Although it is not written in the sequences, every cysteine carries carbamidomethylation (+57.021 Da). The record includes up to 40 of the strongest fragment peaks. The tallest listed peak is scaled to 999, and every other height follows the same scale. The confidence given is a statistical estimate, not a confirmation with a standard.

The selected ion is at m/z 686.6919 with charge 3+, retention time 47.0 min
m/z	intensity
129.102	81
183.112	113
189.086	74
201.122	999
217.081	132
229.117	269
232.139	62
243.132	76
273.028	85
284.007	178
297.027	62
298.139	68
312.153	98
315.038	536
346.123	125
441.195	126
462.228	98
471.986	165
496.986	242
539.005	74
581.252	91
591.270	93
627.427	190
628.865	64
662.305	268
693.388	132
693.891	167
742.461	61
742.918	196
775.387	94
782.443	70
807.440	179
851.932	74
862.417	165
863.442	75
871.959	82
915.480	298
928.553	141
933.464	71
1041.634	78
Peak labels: y5+ 627.427; y6+ +D 742.461; y8+ +SV 928.553; y9+ +I 1041.634; y11++ +NT 628.865; y12++ +E 693.388; y13++ +V 742.918; y14++ +E 807.440; y15++ +E 871.959; y16++ +S 915.480; b2+ +N(deam)L 229.117; y1-H2O+ 129.102; y15-NH3++ 863.442; b3-H2O+ 298.139; a2+ 201.122; internal SE-CO 189.086; internal SE 217.081; internal SEE 346.123; y12++ 13C 693.891
Top candidate: N(deam)LSEEVENTISVDRPVKK
Confidence in the match: near certain, 99%
Not ruled out: none in contention
Formula: C87H148N24O33 | Calculated mass: 2057.0641 Da | Intensity explained: 55% | Protein: Calpain-3 (CAPN3, P20807) | Protein positions: 579-596 | Stretches of unproven order: N1-L2, N8-T9, S11-V12, R14-K18

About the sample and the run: The biological source of the sample is Homo sapiens. Cleaved with trypsin. For these spectra the fragmentation method was HCD.